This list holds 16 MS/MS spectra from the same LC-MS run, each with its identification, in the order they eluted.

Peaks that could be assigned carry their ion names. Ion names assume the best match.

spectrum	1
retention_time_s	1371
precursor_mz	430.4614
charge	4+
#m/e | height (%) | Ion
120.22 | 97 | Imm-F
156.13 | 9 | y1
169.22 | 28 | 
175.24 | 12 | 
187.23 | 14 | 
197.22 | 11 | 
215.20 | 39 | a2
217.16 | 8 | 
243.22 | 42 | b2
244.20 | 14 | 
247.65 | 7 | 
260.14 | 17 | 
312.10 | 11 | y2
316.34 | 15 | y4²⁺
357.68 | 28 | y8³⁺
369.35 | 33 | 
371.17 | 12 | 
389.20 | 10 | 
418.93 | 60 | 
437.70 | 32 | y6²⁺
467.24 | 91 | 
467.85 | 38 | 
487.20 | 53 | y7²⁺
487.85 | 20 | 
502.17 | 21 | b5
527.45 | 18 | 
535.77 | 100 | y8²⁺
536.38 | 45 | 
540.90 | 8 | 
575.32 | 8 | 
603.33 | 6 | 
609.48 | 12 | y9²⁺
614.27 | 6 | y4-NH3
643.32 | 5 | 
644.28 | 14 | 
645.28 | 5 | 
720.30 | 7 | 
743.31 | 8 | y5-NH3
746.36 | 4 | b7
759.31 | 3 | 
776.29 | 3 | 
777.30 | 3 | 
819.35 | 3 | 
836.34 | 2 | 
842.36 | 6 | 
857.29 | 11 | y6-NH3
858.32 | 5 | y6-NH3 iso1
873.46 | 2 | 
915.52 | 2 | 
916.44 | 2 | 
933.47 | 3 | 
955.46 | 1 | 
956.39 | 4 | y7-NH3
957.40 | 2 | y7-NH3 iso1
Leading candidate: IESGDFPVNEYRRH (prob. 99%)
Bond coverage: 8 of 13
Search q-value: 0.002

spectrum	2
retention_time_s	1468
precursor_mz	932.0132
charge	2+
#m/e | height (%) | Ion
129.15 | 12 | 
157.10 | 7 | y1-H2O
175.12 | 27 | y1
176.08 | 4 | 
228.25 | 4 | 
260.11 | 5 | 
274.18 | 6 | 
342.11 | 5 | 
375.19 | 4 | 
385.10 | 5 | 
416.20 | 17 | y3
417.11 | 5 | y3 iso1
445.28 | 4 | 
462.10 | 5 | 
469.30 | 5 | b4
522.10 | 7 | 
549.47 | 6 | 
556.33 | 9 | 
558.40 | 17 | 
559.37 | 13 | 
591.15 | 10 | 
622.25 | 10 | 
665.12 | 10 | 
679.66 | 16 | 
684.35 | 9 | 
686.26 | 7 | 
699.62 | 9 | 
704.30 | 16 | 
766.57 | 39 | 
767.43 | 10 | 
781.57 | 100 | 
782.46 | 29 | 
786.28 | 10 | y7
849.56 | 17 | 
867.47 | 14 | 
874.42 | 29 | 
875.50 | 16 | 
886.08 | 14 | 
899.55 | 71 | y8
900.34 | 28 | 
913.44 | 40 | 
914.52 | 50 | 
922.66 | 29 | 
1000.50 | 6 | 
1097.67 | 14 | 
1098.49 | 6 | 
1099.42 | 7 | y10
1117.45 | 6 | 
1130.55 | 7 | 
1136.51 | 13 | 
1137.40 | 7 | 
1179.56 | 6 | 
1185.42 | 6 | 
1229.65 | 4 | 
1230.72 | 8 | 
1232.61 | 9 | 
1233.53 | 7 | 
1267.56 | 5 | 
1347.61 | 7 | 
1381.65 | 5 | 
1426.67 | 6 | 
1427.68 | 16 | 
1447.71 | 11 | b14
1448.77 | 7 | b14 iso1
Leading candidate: VVNRHGTISLTGPDLQR (prob. 90%)
Bond coverage: 6 of 16
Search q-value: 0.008

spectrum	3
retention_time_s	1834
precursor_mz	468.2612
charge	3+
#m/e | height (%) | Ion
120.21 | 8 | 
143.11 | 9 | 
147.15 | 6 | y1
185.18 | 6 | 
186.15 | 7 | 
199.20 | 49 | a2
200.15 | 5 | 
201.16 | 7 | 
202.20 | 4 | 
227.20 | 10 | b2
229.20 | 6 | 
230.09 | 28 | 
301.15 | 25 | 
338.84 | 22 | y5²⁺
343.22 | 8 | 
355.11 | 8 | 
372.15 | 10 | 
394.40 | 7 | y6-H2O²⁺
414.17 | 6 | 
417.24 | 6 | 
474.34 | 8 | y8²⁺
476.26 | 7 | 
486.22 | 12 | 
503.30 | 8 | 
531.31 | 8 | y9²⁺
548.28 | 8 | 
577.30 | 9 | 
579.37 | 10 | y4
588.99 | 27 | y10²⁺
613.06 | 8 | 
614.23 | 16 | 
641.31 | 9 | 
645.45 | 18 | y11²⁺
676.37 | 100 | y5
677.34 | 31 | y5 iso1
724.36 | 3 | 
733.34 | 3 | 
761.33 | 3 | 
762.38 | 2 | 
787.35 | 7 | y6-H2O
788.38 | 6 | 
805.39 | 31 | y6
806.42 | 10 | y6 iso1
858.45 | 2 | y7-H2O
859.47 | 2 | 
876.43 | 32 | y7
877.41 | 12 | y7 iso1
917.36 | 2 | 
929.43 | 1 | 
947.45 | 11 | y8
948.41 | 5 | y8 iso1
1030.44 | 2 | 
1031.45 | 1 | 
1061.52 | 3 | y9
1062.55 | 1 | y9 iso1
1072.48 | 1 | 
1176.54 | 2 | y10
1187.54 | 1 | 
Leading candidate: LLDNAAEPYRIK (prob. 99%)
Bond coverage: 9 of 11
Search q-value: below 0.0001

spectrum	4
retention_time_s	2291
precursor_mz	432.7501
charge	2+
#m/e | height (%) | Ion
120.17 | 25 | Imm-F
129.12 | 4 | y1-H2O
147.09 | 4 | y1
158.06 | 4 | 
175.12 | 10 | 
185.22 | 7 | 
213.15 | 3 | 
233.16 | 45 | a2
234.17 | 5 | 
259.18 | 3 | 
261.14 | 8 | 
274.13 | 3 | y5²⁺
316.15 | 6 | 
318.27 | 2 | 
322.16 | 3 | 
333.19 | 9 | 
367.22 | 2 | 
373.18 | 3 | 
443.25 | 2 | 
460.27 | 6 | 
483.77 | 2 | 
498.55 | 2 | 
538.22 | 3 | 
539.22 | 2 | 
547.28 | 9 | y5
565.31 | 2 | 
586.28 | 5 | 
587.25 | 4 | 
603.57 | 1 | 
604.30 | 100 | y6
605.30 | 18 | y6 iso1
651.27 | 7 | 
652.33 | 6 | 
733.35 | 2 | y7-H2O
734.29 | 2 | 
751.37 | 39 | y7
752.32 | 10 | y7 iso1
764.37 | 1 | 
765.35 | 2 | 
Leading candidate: LFGAKSNK (prob. 99%)
Bond coverage: 4 of 7
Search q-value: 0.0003

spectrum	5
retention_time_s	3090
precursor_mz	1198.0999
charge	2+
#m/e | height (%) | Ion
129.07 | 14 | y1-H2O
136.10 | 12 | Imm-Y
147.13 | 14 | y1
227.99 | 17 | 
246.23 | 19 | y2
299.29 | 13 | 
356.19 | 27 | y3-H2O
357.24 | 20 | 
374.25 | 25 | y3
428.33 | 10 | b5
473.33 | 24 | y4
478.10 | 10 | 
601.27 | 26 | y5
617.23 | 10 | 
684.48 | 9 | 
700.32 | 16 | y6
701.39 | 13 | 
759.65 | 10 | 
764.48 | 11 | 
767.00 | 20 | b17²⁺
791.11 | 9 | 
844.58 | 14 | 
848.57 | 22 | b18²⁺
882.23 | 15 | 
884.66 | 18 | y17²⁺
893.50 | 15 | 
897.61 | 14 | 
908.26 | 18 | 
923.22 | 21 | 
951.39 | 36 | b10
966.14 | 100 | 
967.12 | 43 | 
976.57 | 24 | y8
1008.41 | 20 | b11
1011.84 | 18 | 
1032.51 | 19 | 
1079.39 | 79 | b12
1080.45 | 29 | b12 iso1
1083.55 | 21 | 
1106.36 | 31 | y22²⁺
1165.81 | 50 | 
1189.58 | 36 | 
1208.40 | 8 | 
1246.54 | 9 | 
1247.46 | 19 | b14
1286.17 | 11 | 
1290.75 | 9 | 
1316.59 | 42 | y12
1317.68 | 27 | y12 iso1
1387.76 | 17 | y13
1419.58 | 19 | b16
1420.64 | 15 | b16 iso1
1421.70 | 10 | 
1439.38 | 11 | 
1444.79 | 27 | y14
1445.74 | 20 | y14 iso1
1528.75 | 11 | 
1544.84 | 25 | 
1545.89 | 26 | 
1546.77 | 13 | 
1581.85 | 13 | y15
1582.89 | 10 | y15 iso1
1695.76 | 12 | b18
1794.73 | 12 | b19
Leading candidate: LAGEGEAGEHGAPAGDLYVQVQVK (prob. 99%)
Bond coverage: 16 of 23
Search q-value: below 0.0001

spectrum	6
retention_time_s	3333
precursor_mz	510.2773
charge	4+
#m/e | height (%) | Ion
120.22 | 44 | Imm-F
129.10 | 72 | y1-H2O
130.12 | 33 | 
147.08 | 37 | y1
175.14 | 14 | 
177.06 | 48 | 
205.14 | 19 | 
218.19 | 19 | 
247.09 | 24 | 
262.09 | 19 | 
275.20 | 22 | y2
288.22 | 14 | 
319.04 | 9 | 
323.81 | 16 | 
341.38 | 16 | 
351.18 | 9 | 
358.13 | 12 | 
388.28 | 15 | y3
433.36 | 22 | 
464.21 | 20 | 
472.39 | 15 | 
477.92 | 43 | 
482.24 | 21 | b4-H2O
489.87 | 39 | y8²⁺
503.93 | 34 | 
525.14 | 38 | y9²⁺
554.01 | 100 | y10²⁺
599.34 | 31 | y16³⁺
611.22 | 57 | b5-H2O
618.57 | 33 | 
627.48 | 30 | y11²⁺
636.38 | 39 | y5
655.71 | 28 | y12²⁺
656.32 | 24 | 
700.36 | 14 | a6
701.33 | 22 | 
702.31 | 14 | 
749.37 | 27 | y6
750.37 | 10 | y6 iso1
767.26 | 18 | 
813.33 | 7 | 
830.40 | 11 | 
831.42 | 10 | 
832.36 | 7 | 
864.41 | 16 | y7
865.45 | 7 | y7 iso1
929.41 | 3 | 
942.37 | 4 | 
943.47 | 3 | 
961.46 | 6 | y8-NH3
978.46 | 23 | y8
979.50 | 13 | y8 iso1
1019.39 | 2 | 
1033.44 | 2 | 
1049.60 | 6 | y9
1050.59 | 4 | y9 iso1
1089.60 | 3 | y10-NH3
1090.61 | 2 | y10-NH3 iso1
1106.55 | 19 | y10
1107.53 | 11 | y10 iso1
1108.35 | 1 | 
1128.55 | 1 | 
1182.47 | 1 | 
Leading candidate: ELKEEVGFGANDLTFLKK (prob. 99%)
Bond coverage: 12 of 17
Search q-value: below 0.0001

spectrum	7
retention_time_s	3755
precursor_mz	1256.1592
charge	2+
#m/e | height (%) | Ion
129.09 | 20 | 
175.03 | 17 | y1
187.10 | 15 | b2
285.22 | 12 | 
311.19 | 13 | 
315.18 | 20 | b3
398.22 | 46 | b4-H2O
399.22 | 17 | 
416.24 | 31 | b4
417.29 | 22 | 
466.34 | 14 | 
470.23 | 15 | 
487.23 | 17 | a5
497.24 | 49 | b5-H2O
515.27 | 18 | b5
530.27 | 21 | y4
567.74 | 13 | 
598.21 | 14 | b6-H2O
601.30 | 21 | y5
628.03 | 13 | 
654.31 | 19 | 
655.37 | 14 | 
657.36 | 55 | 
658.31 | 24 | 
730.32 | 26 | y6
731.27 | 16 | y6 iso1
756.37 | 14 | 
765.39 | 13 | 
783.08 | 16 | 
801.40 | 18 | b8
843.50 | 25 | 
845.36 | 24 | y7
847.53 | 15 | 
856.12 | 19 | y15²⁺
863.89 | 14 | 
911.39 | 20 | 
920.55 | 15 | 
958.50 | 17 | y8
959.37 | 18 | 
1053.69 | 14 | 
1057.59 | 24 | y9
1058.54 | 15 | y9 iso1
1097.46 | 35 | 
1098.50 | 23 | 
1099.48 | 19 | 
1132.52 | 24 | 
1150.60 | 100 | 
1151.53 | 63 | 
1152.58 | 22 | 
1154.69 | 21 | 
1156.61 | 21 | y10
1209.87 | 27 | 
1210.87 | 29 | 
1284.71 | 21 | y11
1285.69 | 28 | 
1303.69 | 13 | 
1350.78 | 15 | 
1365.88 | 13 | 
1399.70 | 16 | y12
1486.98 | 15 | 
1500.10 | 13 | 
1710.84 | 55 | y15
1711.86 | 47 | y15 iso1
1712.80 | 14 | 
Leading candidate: SVQTVTGQPDVDQVVLDEAIKNR (prob. 99%)
Bond coverage: 15 of 22
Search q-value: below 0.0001

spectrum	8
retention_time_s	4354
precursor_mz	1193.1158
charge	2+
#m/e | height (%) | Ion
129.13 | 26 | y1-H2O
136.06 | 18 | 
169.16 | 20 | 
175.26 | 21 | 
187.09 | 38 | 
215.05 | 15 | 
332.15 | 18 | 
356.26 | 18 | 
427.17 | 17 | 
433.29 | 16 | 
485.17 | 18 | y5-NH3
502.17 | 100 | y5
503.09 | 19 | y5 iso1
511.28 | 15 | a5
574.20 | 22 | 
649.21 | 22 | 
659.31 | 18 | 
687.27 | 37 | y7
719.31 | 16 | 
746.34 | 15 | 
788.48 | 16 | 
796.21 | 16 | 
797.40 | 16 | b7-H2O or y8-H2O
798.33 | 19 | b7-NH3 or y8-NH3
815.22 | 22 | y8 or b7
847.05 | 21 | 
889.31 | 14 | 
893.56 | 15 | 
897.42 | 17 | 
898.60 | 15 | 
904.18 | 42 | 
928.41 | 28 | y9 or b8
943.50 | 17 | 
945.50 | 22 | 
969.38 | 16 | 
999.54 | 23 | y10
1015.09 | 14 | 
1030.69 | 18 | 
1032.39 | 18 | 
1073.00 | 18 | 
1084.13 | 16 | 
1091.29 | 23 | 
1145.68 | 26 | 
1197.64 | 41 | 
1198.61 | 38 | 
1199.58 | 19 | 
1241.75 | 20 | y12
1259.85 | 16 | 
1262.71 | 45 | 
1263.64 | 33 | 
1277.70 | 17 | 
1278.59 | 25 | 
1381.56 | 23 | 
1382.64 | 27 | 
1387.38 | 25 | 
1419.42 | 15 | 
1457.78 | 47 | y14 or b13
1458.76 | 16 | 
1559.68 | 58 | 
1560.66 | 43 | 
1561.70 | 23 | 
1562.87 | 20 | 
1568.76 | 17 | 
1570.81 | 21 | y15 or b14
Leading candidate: KLPAEEFLSEELALQGQPGNSK (prob. 90%)
Bond coverage: 4 of 21
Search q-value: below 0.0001

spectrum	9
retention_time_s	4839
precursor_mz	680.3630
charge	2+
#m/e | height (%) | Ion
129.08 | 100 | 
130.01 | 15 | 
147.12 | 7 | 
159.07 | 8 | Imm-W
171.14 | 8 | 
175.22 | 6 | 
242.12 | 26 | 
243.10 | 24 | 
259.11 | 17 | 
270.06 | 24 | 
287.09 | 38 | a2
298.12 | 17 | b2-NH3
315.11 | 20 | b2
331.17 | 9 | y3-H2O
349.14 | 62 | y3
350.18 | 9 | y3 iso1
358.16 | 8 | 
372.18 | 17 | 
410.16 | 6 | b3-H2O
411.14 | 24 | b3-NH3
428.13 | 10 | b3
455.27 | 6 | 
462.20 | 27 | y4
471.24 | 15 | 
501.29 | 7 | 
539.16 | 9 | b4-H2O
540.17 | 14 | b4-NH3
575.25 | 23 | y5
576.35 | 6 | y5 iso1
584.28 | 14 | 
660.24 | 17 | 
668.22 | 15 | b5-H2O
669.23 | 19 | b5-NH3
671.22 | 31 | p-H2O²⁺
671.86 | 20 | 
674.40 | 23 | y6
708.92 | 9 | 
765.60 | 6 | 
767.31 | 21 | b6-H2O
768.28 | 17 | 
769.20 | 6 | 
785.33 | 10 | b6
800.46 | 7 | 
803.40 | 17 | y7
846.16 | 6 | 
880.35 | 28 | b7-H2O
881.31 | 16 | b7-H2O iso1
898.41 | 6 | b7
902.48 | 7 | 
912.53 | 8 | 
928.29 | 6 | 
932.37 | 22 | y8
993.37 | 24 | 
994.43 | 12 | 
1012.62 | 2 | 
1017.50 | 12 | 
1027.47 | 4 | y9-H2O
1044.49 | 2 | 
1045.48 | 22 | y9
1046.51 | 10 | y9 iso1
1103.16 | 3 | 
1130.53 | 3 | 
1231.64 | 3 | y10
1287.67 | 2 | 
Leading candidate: QWLEEVLLKSD (prob. 99%)
Bond coverage: 8 of 10
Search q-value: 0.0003

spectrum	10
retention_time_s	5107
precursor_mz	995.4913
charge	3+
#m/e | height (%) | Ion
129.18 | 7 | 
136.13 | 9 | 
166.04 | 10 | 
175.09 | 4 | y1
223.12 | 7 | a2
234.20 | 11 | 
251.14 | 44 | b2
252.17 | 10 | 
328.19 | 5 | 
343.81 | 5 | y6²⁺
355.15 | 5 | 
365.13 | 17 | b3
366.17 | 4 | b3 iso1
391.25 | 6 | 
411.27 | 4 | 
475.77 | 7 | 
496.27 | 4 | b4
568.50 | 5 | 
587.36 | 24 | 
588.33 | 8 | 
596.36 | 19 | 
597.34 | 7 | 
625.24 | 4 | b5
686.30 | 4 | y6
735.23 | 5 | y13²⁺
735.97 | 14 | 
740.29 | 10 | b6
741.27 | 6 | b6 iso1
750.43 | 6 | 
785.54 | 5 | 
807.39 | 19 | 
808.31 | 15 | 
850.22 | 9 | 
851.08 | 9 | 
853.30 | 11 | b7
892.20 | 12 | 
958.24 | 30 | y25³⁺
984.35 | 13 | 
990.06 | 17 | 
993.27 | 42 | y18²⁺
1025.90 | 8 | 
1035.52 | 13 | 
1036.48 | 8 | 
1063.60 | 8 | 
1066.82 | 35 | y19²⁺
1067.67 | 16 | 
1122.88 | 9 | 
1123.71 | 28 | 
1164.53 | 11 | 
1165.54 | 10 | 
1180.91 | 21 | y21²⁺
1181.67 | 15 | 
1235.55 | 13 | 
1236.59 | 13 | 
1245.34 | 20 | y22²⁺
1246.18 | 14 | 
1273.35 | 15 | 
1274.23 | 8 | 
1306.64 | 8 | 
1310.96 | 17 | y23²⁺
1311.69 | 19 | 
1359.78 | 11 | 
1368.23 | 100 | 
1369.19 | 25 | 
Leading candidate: LHNMEDLFGEVMVPTEEVVEIRGGQR (prob. 90%)
Bond coverage: 11 of 25
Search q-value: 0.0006

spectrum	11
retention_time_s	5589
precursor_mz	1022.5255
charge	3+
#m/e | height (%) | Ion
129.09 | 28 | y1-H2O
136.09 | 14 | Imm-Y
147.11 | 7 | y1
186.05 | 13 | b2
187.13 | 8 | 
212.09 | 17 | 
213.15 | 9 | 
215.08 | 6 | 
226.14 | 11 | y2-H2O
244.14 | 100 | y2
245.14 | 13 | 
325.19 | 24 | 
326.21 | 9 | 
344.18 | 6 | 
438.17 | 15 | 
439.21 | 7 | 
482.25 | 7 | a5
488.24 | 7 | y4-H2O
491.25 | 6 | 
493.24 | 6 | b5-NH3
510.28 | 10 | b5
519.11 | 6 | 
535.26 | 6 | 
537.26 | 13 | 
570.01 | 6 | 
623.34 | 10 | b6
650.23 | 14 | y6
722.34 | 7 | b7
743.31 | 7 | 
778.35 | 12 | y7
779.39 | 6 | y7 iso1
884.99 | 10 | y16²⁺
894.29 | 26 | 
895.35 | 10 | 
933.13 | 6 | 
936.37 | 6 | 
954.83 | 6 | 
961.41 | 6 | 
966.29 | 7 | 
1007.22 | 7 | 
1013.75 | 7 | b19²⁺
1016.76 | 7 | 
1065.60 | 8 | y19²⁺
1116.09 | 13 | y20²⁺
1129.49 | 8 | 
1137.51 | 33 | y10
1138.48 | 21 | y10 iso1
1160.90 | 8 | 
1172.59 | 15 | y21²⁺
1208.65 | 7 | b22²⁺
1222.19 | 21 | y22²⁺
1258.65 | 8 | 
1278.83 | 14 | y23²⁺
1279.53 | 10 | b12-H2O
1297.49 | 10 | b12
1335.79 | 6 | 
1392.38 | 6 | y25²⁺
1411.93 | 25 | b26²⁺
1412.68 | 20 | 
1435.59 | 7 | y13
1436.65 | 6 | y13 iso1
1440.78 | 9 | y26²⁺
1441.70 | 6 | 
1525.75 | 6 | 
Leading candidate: GKPNIIVLTMDDLGYGQLPFDKGSFDPK (prob. 99%)
Bond coverage: 15 of 27
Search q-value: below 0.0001

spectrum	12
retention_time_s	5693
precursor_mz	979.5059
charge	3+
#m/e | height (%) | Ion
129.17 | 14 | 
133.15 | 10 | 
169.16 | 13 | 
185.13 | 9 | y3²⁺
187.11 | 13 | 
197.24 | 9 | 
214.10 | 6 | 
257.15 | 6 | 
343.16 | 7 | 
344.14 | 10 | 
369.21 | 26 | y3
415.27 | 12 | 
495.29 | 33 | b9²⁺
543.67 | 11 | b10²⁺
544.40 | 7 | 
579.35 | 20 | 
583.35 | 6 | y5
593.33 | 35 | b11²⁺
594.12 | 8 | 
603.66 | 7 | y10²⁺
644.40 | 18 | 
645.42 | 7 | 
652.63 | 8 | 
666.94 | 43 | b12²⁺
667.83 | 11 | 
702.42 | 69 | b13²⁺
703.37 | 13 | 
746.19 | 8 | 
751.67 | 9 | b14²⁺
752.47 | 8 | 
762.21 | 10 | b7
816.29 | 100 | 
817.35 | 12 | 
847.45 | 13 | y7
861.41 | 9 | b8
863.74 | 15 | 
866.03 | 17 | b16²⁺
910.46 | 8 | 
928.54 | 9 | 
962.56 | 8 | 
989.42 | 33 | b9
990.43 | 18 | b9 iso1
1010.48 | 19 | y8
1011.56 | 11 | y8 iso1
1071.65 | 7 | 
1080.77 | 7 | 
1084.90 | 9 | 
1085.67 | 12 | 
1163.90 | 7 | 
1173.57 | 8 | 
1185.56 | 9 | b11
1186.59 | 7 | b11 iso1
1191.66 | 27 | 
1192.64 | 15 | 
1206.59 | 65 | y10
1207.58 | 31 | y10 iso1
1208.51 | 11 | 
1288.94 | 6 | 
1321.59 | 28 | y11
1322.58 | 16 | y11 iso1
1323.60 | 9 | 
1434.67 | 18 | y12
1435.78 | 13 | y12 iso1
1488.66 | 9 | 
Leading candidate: [Gln->pyro-Glu]-QAFHSAHVQPVFAVLDPVYTYTLPPR (prob. 99%)
Bond coverage: 14 of 25
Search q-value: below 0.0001

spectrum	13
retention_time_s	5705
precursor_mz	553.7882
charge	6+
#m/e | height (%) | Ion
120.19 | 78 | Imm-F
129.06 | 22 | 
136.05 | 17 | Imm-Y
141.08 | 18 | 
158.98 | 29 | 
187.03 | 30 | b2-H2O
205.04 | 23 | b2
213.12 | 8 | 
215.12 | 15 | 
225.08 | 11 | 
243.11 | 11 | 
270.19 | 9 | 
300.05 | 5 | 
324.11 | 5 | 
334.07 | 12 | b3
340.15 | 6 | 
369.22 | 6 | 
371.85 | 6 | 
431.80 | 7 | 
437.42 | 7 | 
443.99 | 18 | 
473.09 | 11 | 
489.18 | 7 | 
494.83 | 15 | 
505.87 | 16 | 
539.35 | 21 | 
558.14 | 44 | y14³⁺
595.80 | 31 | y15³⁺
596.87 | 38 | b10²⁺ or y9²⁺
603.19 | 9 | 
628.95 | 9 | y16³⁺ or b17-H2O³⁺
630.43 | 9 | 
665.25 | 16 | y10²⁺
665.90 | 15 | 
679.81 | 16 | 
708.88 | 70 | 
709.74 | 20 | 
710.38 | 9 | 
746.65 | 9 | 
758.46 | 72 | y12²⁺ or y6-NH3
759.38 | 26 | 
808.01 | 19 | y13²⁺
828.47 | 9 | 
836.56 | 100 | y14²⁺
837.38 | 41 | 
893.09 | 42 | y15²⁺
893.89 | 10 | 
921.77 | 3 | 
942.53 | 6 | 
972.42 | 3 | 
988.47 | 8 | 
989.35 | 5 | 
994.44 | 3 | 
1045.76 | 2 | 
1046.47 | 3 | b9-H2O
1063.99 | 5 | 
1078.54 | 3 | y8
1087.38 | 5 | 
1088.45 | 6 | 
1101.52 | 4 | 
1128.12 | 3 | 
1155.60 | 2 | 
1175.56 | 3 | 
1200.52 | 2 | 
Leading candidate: FGELDYAHMKELVLGVVSHNFRPEFINR (prob. 99%)
Bond coverage: 7 of 27
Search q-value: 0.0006

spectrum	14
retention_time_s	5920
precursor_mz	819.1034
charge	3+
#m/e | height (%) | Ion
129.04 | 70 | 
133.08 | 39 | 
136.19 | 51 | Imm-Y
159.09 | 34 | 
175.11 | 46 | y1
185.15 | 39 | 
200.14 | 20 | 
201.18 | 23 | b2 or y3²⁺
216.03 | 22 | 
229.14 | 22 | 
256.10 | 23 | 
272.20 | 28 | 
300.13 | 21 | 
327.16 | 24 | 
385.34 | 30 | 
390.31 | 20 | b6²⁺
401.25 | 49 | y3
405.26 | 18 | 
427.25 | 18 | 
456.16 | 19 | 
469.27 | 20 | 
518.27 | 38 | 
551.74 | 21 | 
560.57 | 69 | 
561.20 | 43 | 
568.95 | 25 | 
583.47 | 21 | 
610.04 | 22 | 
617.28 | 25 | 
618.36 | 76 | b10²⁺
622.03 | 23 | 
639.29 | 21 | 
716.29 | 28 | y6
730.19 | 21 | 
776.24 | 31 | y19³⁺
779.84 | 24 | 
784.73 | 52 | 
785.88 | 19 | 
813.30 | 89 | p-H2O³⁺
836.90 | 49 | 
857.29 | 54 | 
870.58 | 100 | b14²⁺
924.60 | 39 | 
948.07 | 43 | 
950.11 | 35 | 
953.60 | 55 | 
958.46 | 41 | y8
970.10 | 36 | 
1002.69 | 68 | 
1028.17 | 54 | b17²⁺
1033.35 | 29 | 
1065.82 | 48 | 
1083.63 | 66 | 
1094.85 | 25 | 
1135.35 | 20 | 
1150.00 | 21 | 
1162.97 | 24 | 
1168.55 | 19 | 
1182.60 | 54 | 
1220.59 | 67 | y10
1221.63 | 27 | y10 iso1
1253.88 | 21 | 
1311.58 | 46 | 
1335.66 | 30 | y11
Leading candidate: EAHRRELIDDYVELISDLIR (prob. 90%)
Bond coverage: 8 of 19
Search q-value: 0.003

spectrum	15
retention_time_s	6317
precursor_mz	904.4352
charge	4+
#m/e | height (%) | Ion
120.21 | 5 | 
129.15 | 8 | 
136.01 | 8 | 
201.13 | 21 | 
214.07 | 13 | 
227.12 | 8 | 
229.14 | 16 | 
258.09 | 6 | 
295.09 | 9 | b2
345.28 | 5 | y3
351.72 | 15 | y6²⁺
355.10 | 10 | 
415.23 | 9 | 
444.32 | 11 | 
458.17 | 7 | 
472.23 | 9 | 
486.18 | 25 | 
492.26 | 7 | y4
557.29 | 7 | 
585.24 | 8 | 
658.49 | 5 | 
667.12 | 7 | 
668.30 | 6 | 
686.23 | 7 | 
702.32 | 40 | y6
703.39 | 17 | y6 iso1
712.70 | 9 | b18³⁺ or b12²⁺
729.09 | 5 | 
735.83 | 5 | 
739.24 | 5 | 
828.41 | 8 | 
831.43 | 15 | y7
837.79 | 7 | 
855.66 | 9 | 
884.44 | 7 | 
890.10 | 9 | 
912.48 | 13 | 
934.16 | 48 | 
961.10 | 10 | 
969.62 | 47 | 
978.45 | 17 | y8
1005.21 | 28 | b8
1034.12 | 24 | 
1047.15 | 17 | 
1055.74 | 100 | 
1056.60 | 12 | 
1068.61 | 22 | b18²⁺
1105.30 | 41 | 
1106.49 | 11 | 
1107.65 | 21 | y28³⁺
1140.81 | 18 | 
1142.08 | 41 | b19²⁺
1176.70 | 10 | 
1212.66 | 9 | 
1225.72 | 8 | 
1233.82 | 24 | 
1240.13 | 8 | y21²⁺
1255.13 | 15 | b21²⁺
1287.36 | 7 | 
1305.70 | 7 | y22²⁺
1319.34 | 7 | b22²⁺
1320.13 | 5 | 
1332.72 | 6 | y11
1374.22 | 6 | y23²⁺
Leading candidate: FM[Oxidation]NLAFQHMADTAERLNEFPEQFEPLFGLR (prob. 90%)
Bond coverage: 12 of 29
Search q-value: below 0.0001

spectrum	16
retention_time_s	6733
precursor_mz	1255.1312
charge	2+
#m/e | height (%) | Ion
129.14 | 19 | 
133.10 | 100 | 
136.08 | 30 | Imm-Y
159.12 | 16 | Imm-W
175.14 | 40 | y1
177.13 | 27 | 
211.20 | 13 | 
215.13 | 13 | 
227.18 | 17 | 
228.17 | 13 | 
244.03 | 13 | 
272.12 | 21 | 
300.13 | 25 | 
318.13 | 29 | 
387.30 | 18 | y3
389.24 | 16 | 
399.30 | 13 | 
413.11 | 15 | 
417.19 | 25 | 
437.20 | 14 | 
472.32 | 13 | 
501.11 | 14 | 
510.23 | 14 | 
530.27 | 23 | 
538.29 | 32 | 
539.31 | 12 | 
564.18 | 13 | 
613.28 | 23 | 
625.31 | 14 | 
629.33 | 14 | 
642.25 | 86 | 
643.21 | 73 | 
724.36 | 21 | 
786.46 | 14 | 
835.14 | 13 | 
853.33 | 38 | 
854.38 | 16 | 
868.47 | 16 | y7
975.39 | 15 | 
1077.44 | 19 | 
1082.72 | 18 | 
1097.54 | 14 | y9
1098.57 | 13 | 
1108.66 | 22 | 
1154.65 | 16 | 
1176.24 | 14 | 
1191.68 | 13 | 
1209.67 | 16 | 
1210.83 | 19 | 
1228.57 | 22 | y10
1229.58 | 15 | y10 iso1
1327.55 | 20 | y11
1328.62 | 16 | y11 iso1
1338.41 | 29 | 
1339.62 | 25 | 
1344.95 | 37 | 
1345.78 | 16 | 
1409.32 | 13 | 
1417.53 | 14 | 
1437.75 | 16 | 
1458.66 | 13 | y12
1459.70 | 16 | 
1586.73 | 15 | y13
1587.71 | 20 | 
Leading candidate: FFPGYVLVQMVMNDASWHLVR (prob. 90%)
Bond coverage: 8 of 20
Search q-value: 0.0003

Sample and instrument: Enzyme: trypsin. Spectra were recorded on Orbitrap Fusion using HCD fragmentation. Expect fragment mass errors of up to 0.5 m/z.